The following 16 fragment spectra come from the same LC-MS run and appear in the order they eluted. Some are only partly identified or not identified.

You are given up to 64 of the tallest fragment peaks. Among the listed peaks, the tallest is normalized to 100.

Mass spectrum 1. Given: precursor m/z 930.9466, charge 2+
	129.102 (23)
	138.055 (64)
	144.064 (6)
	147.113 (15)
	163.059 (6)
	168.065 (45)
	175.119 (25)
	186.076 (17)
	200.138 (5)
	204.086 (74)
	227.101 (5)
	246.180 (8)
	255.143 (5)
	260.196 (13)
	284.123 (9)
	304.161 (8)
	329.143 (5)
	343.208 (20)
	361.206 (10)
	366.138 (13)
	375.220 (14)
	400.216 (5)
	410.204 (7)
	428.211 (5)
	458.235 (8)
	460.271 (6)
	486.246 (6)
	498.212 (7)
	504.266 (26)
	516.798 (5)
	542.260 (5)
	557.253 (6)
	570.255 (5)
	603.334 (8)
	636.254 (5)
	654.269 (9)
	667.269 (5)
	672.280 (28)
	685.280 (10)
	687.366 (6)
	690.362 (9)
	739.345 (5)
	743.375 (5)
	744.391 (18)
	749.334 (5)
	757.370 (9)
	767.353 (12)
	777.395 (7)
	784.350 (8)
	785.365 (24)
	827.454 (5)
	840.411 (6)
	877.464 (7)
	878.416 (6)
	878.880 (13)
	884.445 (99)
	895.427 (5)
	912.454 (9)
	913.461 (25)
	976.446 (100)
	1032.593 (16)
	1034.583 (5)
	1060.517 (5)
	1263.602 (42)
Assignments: no assignments
Sequence: unidentified
Neutral mass: 1859.879 Da

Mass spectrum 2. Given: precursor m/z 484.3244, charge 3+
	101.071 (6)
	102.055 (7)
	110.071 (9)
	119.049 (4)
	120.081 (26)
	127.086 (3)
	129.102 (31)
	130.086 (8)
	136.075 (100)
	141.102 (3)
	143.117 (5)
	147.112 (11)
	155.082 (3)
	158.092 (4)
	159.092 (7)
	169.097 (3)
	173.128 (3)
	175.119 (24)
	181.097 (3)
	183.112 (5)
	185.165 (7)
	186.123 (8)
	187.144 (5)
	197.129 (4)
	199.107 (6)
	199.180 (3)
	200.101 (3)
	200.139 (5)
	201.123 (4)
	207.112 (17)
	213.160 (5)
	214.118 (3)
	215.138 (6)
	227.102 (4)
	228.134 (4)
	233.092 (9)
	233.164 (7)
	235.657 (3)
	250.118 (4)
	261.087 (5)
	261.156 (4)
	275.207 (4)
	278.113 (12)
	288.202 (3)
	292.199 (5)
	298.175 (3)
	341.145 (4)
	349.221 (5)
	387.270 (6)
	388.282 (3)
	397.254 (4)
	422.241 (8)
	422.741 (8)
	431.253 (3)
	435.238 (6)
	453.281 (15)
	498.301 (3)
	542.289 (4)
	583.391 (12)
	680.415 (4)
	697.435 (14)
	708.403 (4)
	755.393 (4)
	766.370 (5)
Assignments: no assignments
Sequence: unknown
Neutral mass: 1449.951 Da

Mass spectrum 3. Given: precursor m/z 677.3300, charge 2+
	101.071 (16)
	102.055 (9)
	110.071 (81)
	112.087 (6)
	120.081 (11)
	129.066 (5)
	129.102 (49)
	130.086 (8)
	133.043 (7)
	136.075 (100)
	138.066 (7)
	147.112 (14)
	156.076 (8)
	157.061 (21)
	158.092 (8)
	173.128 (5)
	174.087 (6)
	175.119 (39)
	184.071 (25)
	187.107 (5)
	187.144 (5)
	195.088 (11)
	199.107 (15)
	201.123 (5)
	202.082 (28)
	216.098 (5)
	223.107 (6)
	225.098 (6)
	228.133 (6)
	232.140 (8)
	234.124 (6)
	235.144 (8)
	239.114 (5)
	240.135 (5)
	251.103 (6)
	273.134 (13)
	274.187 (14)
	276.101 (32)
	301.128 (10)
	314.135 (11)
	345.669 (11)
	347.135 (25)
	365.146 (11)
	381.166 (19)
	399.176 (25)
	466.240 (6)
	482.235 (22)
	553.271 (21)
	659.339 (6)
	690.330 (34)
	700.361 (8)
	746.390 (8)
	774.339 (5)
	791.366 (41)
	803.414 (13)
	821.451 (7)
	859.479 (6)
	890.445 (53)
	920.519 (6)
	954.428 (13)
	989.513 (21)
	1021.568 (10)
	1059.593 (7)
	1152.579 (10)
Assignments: 175.119 y1, 466.240 y4, 553.271 y5, 690.330 y6, 345.669 y6 2+, 803.414 y7, 890.445 y8, 989.513 y9, 1152.579 y10, 202.082 b2, 365.146 b3, 158.092 y1-NH3, 184.071 b2-H2O, 347.135 b3-H2O, 174.087 a2, 173.128 int. SI-CO, 187.107 int. VS, 201.123 int. SI, 223.107 int. SY-CO, 225.098 int. HS, 251.103 int. SY, 110.071 imm H, 112.087 imm R-NH3, 120.081 imm F, 136.075 imm Y
Sequence: (cam)-GSYVSIHSSGFR (65%)
Neutral mass: 1352.645 Da

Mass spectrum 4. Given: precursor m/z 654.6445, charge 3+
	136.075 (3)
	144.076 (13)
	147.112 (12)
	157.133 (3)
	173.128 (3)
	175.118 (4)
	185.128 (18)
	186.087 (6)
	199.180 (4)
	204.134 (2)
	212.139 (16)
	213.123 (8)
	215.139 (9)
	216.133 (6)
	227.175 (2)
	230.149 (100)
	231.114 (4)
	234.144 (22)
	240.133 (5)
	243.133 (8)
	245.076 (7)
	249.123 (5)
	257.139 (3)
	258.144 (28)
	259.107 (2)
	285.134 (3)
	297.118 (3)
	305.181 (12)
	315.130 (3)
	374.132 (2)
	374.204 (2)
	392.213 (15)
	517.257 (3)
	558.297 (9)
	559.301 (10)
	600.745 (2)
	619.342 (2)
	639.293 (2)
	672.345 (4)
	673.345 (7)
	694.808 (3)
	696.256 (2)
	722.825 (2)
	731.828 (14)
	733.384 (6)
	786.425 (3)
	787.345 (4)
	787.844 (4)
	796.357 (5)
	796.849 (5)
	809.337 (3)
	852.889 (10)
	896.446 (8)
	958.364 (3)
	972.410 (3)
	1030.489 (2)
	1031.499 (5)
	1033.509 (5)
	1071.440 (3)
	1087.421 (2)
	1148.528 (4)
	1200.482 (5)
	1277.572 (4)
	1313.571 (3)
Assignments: 147.112 y1, 234.144 y2, 305.181 y3, 392.213 y4, 619.342 y6, 733.384 y7, 896.446 y8, 1033.509 y9, 517.257 y9 2+, 1148.528 y10, 1277.572 y11, 639.293 y11 2+, 731.828 y13 2+, 796.357 y14 2+, 852.889 y15 2+, 258.144 b2, 216.133 y2-H2O, 374.204 y4-H2O, 694.808 y12-NH3 2+, 722.825 y13-H2O 2+, 787.345 y14-H2O 2+, 787.844 y14-NH3 2+, 240.133 b2-H2O, 230.149 a2, 186.087 int. GQ, 199.180 int. LL-CO, 215.139 int. LE-CO, 227.175 int. LL, 243.133 int. LE, 245.076 int. ED, 297.118 int. EGQ-H2O, 315.130 int. EGQ, 136.075 imm Y
Sequence: (cam)-SLLEGQEDHYNNLSASK (70%)
Neutral mass: 1960.912 Da

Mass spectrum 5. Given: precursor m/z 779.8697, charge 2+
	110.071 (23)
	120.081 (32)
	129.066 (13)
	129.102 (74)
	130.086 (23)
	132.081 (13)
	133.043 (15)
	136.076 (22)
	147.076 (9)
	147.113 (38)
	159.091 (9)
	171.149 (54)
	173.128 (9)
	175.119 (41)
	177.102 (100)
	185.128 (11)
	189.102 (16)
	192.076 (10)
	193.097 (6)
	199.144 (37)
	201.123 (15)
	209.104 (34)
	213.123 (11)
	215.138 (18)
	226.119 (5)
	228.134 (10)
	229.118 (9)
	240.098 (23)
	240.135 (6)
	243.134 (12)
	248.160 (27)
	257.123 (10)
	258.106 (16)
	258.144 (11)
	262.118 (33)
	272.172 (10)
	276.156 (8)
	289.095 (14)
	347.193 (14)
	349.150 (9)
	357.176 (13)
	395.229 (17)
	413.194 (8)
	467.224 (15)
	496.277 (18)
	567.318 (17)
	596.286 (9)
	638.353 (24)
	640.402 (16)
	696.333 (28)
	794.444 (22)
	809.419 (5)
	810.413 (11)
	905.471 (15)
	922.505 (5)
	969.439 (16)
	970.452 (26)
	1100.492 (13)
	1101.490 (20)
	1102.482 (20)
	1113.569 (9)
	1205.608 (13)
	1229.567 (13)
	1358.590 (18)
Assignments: 147.113 y1, 248.160 y2, 395.229 y3, 496.277 y4, 567.318 y5, 638.353 y6, 794.444 y8, 922.505 y9, 262.118 b2, 349.150 b3, 129.102 y1-H2O, 130.086 y1-NH3, 905.471 y9-NH3, 177.102 a1, 228.134 int. GVA, 120.081 imm F, 133.043 imm C(cam)
Sequence: (cam)-FGSC(cam)QQGVAATFTK (75%)
Neutral mass: 1557.725 Da

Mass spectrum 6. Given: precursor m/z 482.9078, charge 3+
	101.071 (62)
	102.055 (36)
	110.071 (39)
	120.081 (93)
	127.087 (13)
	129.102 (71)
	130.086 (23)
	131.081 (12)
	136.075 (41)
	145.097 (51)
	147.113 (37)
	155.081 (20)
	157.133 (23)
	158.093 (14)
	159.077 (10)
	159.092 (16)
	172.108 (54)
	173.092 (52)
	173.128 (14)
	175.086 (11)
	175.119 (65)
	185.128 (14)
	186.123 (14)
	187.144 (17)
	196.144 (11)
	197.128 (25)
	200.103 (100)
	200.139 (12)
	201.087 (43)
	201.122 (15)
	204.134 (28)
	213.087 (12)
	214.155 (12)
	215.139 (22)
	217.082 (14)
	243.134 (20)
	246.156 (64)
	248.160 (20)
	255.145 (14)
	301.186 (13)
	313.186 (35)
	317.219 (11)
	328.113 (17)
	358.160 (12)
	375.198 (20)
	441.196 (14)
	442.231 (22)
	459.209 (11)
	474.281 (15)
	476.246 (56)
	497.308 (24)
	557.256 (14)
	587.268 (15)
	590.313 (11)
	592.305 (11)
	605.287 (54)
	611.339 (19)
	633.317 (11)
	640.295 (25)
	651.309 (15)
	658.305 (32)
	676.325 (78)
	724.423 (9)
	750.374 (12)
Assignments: 175.119 y1, 246.156 y2, 375.198 y3, 476.246 y4, 605.287 y5, 676.325 y6, 200.103 b2, 313.186 b3, 442.231 b4, 557.256 b5, 658.305 b6, 158.093 y1-NH3, 651.309 y12-NH3 2+, 640.295 b6-H2O, 101.071 a1, 172.108 a2, 157.133 int. AL-CO, 173.092 int. AE-CO, 185.128 int. AL, 187.144 int. TL-CO, 197.128 int. TL-H2O, 201.087 int. AE, 215.139 int. TL, 217.082 int. DT, 243.134 int. LE, 358.160 int. LED, 459.209 int. LEDT, 102.055 imm E
Sequence: (cam)-AALEDTLAETEAR (75%)
Neutral mass: 1445.702 Da

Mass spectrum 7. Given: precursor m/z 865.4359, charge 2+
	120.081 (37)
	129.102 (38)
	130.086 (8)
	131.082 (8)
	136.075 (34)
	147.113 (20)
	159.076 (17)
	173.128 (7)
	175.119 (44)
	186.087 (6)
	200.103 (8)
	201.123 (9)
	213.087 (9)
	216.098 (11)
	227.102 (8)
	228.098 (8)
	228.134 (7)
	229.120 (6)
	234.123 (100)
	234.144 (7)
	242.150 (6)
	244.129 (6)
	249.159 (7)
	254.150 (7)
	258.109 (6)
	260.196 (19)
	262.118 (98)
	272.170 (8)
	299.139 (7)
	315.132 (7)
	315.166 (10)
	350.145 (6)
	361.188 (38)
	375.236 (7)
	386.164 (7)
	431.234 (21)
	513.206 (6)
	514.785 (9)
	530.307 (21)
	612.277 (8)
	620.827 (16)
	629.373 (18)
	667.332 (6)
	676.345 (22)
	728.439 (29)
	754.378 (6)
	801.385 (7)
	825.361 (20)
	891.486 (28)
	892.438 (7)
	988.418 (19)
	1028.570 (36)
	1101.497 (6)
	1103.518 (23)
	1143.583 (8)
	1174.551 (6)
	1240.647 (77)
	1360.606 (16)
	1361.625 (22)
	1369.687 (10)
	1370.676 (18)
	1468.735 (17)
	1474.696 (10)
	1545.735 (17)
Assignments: 175.119 y1, 431.234 y4, 530.307 y5, 629.373 y6, 728.439 y7, 1028.570 y9, 514.785 y9 2+, 1143.583 y10, 1240.647 y11, 620.827 y11 2+, 1369.687 y12, 1468.735 y13, 262.118 b2, 361.188 b3, 1101.497 b9, 676.345 y12-H2O 2+, 234.123 a2, 200.103 int. AQ, 201.123 int. VE-CO, 213.087 int. PD, 227.102 int. EP, 228.134 int. VGA, 229.120 int. VE, 350.145 int. PDH, 513.206 int. PDHY, 612.277 int. PDHYV, 120.081 imm F, 136.075 imm Y
Sequence: (cam)-GFVEPDHYVVVGAQR (65%)
Neutral mass: 1728.857 Da

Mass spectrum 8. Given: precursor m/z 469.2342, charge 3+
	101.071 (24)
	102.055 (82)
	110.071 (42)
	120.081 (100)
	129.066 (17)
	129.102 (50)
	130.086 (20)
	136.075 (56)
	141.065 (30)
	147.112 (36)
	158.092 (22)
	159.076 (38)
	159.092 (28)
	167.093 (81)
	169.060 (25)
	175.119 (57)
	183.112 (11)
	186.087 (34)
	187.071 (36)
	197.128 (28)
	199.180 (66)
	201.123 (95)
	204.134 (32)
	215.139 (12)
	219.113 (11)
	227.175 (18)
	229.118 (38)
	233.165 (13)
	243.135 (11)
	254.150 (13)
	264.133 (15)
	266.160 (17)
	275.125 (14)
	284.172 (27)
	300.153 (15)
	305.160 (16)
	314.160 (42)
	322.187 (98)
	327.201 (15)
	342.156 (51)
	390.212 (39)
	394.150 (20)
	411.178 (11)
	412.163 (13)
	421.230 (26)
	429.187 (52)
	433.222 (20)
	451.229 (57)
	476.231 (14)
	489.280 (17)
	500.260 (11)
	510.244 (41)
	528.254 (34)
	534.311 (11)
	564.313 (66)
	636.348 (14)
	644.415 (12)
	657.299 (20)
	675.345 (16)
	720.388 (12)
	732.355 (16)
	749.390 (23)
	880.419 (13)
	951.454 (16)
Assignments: 175.119 y1, 322.187 y2, 451.229 y3, 564.313 y4, 749.390 y6, 342.156 b2, 429.187 b3, 528.254 b4, 657.299 b5, 158.092 y1-NH3, 305.160 y2-NH3, 433.222 y3-H2O, 675.345 y5-NH3, 411.178 b3-H2O, 510.244 b4-H2O, 167.093 a1, 314.160 a2, 500.260 a4, 159.076 int. EG-CO, 169.060 int. EG-H2O, 186.087 int. GQ, 187.071 int. EG, 201.123 int. VE-CO, 215.139 int. LE-CO, 229.118 int. VE, 243.135 int. LE, 101.071 imm Q, 102.055 imm E, 110.071 imm H, 120.081 imm F
Sequence: (cam)-HFSVEGQLEFR (55%); alternatively H(cam)FSVEGQLEFR (15%)
Neutral mass: 1404.681 Da

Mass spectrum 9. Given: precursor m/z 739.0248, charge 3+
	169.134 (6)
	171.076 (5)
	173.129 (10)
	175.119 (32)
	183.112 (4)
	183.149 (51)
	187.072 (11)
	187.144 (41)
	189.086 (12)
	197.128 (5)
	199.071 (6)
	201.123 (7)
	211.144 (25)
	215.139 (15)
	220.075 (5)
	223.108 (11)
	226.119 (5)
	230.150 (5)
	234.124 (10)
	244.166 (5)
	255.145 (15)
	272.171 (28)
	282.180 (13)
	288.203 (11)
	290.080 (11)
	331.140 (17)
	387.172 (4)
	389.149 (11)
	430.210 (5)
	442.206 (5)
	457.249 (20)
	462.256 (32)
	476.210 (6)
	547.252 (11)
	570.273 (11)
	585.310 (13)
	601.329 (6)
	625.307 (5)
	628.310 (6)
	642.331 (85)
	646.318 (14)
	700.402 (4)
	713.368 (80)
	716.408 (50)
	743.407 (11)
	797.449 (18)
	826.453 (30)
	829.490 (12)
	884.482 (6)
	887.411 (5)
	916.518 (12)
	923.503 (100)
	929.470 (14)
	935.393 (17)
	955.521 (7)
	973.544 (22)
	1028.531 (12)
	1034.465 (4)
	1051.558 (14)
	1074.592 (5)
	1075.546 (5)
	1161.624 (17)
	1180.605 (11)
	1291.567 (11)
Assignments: 175.119 y1, 272.171 y2, 457.249 y4, 585.310 y5, 642.331 y6, 713.368 y7, 826.453 y8, 923.503 y9, 462.256 y9 2+, 1051.558 y11, 1180.605 y12, 226.119 b3, 476.210 b5, 547.252 b6, 646.318 b7, 935.393 b9, 1034.465 b10, 1291.567 b13, 255.145 y2-NH3, 625.307 y6-NH3, 628.310 b7-H2O, 183.149 int. PL-CO, 187.072 int. EG, 211.144 int. PL, 282.180 int. APL, 290.080 int. C(cam)E, 389.149 int. VC(cam)E
Sequence: AGPSYAVC(cam)EVEGAPLAGQGQPR with an M+1 precursor (99%)
Matched intensity: 62%
Protein match: Protocadherin Fat 2 (FAT2, Q9NYQ8)
Neutral mass: 2214.053 Da (M+1 peak)

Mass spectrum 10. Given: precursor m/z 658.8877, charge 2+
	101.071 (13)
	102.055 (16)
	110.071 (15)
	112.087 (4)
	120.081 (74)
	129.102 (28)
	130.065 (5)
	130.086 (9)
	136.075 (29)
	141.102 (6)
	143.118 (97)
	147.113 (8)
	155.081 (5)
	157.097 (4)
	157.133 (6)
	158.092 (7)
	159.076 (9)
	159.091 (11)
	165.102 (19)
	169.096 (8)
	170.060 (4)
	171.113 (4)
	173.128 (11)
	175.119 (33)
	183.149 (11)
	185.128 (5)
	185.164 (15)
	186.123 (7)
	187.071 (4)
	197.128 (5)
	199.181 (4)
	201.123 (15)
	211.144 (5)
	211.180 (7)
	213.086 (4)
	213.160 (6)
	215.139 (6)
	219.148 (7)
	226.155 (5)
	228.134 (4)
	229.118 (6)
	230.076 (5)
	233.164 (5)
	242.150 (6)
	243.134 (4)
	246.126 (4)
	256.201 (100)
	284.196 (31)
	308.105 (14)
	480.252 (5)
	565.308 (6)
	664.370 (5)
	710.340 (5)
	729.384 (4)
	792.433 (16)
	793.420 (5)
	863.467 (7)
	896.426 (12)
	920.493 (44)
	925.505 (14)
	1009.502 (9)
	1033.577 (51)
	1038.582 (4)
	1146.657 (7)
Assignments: 175.119 y1, 565.308 y5, 664.370 y6, 792.433 y8, 863.467 y9, 920.493 y10, 1033.577 y11, 1146.657 y12, 171.113 b1, 284.196 b2, 158.092 y1-NH3, 143.118 a1, 256.201 a2, 129.102 int. GV-CO, 157.097 int. GV, 228.134 int. GAV, 242.150 int. LGA, 112.087 imm R-NH3, 136.075 imm Y
Sequence: (cam)-LLLGAGAVAYGVR (85%)
Matched intensity: 54%
Protein match: Prohibitin-2 (PHB2, Q99623)
Neutral mass: 1315.761 Da

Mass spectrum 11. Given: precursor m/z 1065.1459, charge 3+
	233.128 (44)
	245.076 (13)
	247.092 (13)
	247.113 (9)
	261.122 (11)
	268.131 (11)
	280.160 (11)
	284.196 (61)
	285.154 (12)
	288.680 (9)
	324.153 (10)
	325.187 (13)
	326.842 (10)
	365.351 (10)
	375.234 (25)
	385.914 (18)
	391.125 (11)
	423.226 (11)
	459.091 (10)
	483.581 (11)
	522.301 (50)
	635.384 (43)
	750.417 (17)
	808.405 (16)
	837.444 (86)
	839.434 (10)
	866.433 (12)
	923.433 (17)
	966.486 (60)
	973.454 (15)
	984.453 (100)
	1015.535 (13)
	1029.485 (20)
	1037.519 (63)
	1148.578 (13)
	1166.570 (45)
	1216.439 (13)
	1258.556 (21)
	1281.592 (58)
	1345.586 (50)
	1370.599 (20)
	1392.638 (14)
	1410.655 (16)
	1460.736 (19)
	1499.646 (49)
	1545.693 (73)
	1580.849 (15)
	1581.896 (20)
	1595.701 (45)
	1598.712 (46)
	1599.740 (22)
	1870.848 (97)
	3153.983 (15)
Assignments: 375.234 y3, 522.301 y4, 635.384 y5, 750.417 y6, 837.444 y7, 966.486 y8, 1037.519 y9, 1166.570 y10, 1281.592 y11, 1595.701 y14, 284.196 b3, 1029.485 b8, 1370.599 b11, 1499.646 b12, 1598.712 b13, 1392.638 y12-H2O, 233.128 int. YP-CO, 245.076 int. ED, 261.122 int. YP, 285.154 int. VGQ
Sequence: ALVLDC(cam)H(cam)YPEDEVGQEDEAESDIFSIR (70%); alternatively ALVLD(cam)C(cam)HYPEDEVGQEDEAESDIFSIR (5%)
Neutral mass: 3192.416 Da

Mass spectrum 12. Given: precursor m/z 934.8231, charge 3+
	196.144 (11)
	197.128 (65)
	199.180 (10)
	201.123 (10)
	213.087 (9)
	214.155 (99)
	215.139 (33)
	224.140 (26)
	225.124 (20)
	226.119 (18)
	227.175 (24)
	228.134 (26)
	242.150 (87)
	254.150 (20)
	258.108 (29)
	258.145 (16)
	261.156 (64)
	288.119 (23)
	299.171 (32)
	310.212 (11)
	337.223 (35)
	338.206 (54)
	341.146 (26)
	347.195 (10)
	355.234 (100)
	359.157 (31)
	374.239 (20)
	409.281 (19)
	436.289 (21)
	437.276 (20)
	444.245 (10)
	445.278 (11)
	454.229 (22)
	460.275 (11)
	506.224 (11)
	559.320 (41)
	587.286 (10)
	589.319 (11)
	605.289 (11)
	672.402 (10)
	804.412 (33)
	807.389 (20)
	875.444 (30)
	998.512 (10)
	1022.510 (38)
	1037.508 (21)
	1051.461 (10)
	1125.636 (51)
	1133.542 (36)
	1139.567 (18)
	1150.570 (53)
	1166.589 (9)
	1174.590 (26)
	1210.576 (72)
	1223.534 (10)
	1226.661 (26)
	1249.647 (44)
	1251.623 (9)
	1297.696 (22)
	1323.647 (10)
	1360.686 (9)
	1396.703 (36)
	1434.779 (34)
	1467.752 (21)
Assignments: 261.156 y2, 374.239 y3, 445.278 y4, 559.320 y5, 672.402 y6, 1125.636 y10, 1226.661 y11, 1297.696 y12, 1434.779 y13, 1174.590 y21 2+, 242.150 b2, 355.234 b3, 1037.508 y19-NH3 2+, 224.140 b2-H2O, 225.124 b2-NH3, 337.223 b3-H2O, 338.206 b3-NH3, 436.289 b4-H2O, 437.276 b4-NH3, 214.155 a2, 199.180 int. LL-CO, 227.175 int. LL, 228.134 int. NL, 258.108 int. QE, 299.171 int. INA, 341.146 int. PEN, 454.229 int. PENL
Sequence: QLLVAWQDQEGVHATPENLINALNK with an M+1 precursor (85%)
Matched intensity: 54%
Protein match: THO complex subunit 1 (THOC1, Q96FV9)
Neutral mass: 2801.447 Da (M+1 peak)

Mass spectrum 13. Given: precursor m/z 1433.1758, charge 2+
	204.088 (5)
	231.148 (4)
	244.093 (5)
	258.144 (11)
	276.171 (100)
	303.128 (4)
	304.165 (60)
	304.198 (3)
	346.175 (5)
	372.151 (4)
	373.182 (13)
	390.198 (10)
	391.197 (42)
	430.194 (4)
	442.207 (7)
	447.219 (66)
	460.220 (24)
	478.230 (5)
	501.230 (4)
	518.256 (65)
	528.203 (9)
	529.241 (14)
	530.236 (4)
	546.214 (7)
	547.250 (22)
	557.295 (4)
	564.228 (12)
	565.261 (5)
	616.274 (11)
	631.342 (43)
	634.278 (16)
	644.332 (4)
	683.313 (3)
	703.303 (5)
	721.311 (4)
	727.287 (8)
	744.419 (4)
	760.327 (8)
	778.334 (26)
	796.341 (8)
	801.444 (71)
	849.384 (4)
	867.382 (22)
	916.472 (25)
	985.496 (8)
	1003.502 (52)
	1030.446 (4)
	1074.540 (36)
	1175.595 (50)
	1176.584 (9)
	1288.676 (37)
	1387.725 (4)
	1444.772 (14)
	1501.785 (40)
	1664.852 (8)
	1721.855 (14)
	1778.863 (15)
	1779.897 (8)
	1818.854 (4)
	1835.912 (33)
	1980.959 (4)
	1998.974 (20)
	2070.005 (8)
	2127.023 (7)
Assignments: 390.198 y3, 447.219 y4, 518.256 y5, 631.342 y6, 744.419 y7, 801.444 y8, 916.472 y9, 1003.502 y10, 1074.540 y11, 1175.595 y12, 1288.676 y13, 1444.772 y15, 1501.785 y16, 1664.852 y17, 1721.855 y18, 1835.912 y20, 1998.974 y21, 2070.005 y22, 2127.023 y23, 304.165 b2, 391.197 b3, 478.230 b4, 565.261 b5, 796.341 b8, 867.382 b9, 1030.446 b10, 258.144 y2-H2O, 430.194 y4-NH3, 501.230 y5-NH3, 985.496 y10-H2O, 1980.959 y21-H2O, 373.182 b3-H2O, 460.220 b4-H2O, 547.250 b5-H2O, 634.278 b6-H2O, 721.311 b7-H2O, 778.334 b8-H2O, 276.171 a2, 244.093 int. NE, 303.128 int. SSGA, 372.151 int. AGNE
Sequence: (cam)-FVSSSSSGAYGGGYGGVLTASDGLLAGNEK (75%)
Neutral mass: 2864.337 Da

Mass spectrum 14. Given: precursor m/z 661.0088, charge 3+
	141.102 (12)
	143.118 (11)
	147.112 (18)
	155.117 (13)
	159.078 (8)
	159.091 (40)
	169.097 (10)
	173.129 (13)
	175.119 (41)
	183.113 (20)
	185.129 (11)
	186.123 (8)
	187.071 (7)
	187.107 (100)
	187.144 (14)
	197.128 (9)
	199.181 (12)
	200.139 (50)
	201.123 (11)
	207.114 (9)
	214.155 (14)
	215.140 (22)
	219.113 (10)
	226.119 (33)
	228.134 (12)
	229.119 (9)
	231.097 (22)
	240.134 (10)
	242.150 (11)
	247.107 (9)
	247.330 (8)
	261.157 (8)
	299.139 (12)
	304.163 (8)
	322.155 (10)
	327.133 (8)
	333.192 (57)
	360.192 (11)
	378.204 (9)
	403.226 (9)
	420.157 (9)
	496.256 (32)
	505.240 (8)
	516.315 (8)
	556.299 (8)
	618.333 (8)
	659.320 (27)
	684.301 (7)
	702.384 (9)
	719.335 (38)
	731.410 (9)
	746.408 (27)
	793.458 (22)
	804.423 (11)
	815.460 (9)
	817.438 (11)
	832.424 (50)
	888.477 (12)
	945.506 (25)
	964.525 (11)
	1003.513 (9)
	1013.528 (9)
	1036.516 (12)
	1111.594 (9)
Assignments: 147.112 y1, 333.192 y2, 496.256 y3, 659.320 y4, 1036.516 y7, 719.335 b6, 832.424 b7, 945.506 b8, 804.423 a7, 360.192 int. IYT-H2O, 378.204 int. IYT, 159.091 imm W
Sequence: (cam)-DVFGKDLIYTLYYWK (70%)
Neutral mass: 1980.005 Da

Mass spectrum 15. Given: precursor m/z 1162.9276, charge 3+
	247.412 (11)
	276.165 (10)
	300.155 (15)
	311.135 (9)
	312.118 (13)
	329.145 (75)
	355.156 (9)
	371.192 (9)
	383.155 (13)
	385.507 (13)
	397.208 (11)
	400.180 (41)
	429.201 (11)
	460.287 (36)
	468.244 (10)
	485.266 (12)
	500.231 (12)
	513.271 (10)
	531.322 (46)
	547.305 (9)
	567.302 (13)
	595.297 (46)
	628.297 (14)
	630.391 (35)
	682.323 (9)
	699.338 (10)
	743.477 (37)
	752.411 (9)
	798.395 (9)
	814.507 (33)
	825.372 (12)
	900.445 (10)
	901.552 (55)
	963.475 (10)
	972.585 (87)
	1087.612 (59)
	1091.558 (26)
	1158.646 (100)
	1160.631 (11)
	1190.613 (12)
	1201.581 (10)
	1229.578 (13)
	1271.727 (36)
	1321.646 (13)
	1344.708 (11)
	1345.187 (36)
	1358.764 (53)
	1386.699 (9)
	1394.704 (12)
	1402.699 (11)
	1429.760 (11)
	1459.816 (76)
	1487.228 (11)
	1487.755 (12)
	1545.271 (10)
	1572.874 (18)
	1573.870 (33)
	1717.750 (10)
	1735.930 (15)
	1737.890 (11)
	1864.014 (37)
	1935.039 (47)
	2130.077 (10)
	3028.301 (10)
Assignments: no assignments
Sequence: unassigned
Neutral mass: 3485.761 Da

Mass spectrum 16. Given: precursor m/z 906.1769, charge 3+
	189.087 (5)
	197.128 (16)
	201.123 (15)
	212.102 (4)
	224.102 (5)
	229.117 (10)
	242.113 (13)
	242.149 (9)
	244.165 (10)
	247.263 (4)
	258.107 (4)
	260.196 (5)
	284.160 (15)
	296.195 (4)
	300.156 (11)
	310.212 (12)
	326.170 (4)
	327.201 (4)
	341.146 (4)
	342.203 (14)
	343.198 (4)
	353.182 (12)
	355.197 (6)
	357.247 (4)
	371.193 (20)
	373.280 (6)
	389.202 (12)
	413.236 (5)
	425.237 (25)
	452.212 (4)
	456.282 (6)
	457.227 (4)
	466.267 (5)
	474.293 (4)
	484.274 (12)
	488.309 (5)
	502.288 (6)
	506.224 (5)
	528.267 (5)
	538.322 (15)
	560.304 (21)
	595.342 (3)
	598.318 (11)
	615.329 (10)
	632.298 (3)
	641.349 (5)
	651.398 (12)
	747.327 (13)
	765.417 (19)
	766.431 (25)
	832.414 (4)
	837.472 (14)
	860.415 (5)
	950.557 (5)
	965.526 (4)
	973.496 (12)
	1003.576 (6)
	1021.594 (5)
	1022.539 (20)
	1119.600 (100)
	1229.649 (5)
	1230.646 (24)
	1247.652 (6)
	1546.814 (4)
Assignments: no assignments
Sequence: unidentified
Neutral mass: 2715.509 Da

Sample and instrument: The sample was sourced from Homo sapiens. Recorded for this sample: strain: VM-CUB-1; material: cultured cells; genotype: empty vector control; health: urothelial carcinoma; medium: DMEM GlutaMAX with 10% fetal calf serum. The proteins had been digested by trypsin. Spectra were acquired by HCD fragmentation; the instrument was Q Exactive.